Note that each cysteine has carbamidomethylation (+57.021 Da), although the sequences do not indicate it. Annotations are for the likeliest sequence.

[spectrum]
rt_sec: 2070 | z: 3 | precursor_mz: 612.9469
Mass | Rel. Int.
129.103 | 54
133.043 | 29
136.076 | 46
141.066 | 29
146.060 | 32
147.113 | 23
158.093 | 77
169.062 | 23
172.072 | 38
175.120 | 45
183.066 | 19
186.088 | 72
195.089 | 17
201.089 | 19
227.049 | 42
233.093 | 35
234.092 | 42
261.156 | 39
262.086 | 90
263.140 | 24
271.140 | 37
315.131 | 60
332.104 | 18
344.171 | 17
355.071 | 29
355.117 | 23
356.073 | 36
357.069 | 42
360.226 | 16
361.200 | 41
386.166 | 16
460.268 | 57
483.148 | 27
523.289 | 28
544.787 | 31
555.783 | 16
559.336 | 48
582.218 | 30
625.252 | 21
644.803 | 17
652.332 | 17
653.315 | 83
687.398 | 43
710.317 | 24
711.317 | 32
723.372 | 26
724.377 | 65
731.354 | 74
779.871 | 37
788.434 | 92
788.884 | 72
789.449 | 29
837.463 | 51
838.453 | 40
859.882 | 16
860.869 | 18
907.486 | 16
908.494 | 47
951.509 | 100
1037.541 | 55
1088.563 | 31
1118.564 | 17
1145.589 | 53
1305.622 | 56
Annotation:
- 175.120: y1
- 361.200: y2
- 460.268: y3
- 559.336: y4
- 687.398: y5
- 951.509: y7
- 1088.563: y8
- 544.787: y8(2+)
- 1145.589: y9
- 1305.622: y10
- 653.315: y10(2+)
- 731.354: y12(2+)
- 262.086: b2
- 158.093: y1-17
- 344.171: y2-17
- 644.803: y10-17(2+)
- 779.871: y13-17(2+)
- 859.882: y14-17(2+)
- 234.092: a2
- 172.072: int. NG
- 195.089: int. GH
- 271.140: int. NGV
- 332.104: int. CNG
- 355.117: int. CGH
- 133.043: immonium C(cam)
- 136.076: immonium Y
Likeliest peptide: TCNGVCGHYTQVVWR [confident]
Modifications: only the fixed ones
Precursor mass error: -0.4 ppm
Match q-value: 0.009
Neutral mass: 1835.819 Da
Cleavage: one end was not made by the enzyme
Stretches of unproven order: T1-C2, G4-V5, Y9-T10

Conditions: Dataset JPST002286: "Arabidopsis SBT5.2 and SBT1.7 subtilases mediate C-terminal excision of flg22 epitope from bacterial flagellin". Protein cleavage by trypsin. Fragment spectra were generated by HCD and measured on Q Exactive.